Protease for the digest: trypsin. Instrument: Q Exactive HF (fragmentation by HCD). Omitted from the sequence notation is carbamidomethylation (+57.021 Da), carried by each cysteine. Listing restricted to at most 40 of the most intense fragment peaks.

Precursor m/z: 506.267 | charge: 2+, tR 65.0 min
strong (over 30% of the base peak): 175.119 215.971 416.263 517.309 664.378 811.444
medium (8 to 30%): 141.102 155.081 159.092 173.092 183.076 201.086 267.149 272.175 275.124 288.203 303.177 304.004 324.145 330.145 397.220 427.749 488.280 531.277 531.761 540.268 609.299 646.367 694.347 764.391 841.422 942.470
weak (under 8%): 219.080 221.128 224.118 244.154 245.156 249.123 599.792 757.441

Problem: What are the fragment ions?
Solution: 175.119 (y1); 303.177 (y2); 416.263 (y3); 517.309 (y4); 664.378 (y5); 811.444 (y6); 201.086 (b2); 646.367 (y5-H2O); 397.220 (y6-H2O(2+)); 183.076 (b2-H2O); 330.145 (b3-H2O); 173.092 (a2); 221.128 (internal FT-CO); 249.123 (internal FT)

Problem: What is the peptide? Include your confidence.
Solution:
1) EAFFTIQR [0.99]

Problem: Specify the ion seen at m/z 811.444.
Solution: For m/z 811.444, the assignment is y6: the last 6 residues (FFTIQR), charge 1+.